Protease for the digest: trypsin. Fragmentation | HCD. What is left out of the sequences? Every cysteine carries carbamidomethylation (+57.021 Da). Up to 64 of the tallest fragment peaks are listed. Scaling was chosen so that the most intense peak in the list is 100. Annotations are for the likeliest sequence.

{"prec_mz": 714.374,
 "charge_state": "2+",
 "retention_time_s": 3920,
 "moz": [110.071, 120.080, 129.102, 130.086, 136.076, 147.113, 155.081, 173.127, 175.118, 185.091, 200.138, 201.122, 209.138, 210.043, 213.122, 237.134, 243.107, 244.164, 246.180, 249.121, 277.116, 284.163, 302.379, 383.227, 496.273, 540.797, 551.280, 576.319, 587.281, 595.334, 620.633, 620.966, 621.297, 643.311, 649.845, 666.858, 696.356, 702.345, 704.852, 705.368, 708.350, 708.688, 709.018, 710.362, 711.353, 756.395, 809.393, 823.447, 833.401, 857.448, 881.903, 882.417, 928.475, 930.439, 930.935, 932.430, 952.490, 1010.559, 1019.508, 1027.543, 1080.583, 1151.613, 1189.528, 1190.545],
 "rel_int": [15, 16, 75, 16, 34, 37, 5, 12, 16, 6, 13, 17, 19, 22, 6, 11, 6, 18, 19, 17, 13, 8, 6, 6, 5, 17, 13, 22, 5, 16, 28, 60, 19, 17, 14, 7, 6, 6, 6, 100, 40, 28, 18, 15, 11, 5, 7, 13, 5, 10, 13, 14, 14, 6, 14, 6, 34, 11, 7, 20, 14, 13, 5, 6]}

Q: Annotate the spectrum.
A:
- imm F, 120.080
- y1-18, 129.102
- y1-17, 130.086
- imm Y, 136.076
- y1, 147.113
- y2, 246.180
- a2, 249.121
- b2, 277.116
- y4, 496.273
- y9^2, 540.797
- y10^2, 576.319
- b5-18, 587.281
- y5, 595.334
- y11^2, 649.845
- p-18^2, 705.368
- y6, 710.362
- y7, 823.447
- b7, 833.401
- y8, 952.490
- b9, 1019.508
- y9, 1080.583
- y10, 1151.613

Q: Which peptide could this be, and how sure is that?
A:
1. EFAKEIDVSYVK 0.99